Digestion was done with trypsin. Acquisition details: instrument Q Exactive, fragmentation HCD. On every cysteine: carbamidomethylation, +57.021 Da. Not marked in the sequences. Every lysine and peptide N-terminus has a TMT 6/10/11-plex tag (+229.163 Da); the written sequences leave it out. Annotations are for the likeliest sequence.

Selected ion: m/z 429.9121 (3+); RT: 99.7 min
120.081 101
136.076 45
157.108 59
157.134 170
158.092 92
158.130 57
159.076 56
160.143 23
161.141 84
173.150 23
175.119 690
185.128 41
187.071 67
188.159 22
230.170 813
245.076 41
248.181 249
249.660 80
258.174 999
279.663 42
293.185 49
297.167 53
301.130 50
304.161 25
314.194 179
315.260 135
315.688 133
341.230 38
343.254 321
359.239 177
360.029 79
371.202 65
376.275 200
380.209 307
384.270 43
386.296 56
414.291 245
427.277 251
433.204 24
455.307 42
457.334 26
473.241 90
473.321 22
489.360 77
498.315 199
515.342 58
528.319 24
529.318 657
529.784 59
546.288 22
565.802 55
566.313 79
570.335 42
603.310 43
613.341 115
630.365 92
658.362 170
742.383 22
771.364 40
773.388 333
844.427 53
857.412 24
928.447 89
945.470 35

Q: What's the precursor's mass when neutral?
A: Result 1286.714 Da; calc: (m/z − 1.00728) × 3.

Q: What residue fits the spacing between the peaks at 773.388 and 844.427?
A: The peaks are 71.039 apart, matching alanine (A) with residue mass 71.037.

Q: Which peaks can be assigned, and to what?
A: 175.119 [y(1) +R]; 515.342 [y(4) +ALR]; 258.174 [y(4)(2+)]; 630.365 [y(5) +D]; 315.688 [y(5)(2+)]; 380.209 [y(6)(2+) +E]; 945.470 [y(8) +AD]; 473.241 [y(8)(2+)]; 343.254 [b(1) +I]; 414.291 [b(2) +A]; 529.318 [b(3) +D]; 658.362 [b(4) +E]; 773.388 [b(5) +D]; 844.427 [b(6) +A]; 157.108 [y(1)-H2O]; 158.092 [y(1)-NH3]; 314.194 [y(2)-NH3]; 427.277 [y(3)-NH3]; 498.315 [y(4)-NH3]; 249.660 [y(4)-NH3(2+)]; 613.341 [y(5)-NH3]; 742.383 [y(6)-NH3]; 371.202 [y(6)-H2O(2+)]; 857.412 [y(7)-NH3]; 928.447 [y(8)-NH3]; 315.260 [a(1)]; 386.296 [a(2)]; 157.134 [internal-AL-CO]; 159.076 [internal-AD-CO]; 185.128 [internal-AL]; 187.071 [internal-AD]; 245.076 [internal-DE]; 341.230 [internal-ALR]; 230.170 [cleaved tag]

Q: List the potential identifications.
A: IADEDALRR
How sure: very high